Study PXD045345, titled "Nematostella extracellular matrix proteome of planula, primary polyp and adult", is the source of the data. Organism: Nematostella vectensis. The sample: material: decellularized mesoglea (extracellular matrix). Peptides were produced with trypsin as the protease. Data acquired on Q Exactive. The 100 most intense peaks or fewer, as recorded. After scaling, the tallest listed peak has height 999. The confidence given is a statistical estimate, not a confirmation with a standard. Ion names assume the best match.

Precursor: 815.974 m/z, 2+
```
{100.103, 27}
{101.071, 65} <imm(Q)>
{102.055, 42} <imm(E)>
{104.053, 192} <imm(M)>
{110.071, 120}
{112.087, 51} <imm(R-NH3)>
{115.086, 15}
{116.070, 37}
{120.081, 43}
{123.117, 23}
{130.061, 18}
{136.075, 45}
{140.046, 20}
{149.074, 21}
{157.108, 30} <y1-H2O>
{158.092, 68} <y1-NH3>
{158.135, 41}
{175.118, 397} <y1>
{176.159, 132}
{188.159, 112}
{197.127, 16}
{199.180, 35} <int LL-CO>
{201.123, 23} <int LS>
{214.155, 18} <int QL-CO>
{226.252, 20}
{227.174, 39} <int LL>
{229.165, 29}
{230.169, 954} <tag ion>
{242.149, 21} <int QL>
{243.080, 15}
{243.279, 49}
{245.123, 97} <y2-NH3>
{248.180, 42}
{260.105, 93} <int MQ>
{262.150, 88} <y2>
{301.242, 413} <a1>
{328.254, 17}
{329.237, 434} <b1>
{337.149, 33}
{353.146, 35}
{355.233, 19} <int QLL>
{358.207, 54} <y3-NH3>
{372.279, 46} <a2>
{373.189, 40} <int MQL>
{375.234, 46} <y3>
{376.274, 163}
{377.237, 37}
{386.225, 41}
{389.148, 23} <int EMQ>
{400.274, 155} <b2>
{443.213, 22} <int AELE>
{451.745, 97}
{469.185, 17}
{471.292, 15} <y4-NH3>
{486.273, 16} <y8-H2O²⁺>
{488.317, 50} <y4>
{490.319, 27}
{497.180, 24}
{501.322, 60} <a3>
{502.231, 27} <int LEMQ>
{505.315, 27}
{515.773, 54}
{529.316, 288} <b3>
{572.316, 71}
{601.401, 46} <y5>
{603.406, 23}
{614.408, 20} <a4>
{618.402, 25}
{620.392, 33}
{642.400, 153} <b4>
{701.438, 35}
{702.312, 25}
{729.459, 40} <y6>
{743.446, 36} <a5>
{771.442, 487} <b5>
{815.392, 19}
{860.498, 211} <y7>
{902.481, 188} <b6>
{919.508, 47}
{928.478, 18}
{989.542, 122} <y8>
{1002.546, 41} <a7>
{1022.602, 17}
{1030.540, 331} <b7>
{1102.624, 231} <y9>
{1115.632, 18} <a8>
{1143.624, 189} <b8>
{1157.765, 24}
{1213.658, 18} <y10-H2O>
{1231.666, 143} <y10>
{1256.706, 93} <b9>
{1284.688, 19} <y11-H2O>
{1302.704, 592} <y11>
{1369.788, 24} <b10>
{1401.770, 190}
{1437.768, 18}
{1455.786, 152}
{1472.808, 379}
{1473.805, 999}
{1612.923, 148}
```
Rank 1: [TMT6plex]-VAELEMQLLLSR
Match confidence: 0.99
Mods: a TMT 6/10/11-plex tag on the N-terminus | Formula: C69[13C]4H128N17[15N]O21S | Calculated monoisotopic mass: 1629.9327 Da | Matched intensity: 66% | Bond coverage: 11 of 11 | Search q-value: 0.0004 | Precursor neutral mass: 1629.933 Da